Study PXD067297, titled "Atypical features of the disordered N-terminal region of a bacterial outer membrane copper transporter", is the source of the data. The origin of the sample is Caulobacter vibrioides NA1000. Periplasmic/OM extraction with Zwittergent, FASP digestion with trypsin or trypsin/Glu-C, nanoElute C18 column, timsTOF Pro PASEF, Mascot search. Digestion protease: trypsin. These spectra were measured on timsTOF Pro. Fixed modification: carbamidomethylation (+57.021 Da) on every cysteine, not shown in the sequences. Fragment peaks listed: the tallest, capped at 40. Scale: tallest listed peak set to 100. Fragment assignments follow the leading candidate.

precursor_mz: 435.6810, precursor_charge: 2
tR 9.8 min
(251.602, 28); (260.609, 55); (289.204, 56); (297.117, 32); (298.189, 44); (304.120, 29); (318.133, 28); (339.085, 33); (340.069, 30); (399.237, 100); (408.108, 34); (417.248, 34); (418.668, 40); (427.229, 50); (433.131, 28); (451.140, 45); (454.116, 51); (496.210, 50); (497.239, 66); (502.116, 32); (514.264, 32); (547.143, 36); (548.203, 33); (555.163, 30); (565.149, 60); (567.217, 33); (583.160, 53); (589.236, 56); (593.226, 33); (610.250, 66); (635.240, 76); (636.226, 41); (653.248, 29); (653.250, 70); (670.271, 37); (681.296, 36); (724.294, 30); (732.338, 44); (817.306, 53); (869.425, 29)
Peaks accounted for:
417.248,y3 +EIR
670.271,y5 +D(al)N
340.069,b3 +EAD(al)
454.116,b4 +N
583.160,b5 +E
399.237,y3-H2O
514.264,y4-NH3
653.248,y5-NH3
724.294,y6-NH3
565.149,b5-H2O
555.163,a5
Ranked matches:
  EADNEIR with an aluminium ion in place of three protons (+23.958 Da); the site is not settled | 0.90
Taxon: Caulobacter vibrioides